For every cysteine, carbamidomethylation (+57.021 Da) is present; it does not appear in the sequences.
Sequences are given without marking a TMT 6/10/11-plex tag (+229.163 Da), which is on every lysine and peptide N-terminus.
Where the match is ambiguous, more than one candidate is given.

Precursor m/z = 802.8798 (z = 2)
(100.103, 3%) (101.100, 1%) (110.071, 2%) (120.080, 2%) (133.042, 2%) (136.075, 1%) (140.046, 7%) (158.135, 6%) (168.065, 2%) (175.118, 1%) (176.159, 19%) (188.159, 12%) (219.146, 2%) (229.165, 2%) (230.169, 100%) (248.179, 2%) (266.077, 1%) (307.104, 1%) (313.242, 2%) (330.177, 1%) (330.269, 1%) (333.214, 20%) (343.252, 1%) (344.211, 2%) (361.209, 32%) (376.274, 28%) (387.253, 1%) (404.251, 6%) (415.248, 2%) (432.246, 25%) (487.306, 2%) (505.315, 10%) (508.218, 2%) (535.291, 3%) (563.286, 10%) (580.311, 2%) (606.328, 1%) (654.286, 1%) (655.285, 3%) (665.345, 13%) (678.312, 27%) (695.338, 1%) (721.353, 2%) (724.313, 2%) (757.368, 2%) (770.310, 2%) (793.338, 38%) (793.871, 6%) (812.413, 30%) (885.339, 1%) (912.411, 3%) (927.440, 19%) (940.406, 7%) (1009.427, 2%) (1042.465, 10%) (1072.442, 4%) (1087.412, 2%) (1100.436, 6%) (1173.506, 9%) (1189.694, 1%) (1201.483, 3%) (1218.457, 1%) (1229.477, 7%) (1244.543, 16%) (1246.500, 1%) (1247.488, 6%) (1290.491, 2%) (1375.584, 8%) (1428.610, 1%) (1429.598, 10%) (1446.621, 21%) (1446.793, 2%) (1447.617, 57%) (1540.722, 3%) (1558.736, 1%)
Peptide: MAMDDFCEK [99%]
Theoretical neutral mass: 1603.7450 Da; Explained intensity: 67%; Cleavages seen: 8 of 8; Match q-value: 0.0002; Order taken from the database: none
Labelled peaks: 376.274 [y1], 505.315 [y2], 665.345 [y3], 812.413 [y4], 927.440 [y5], 1042.465 [y6], 1173.506 [y7], 1244.543 [y8], 361.209 [b1], 432.246 [b2], 563.286 [b3], 678.312 [b4], 793.338 [b5], 940.406 [b6], 1100.436 [b7], 1229.477 [b8], 487.306 [y2-18], 333.214 [a1], 404.251 [a2], 535.291 [a3], 912.411 [a6], 1072.442 [a7], 1201.483 [a8], 793.871 [p-18^2], 120.080 [imm(F)], 133.042 [imm(C(cam))], 230.169 [tag ion]

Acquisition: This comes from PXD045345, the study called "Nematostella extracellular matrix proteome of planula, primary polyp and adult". The sample derives from Nematostella vectensis. Digestion enzyme: trypsin. Which instrument? Q Exactive.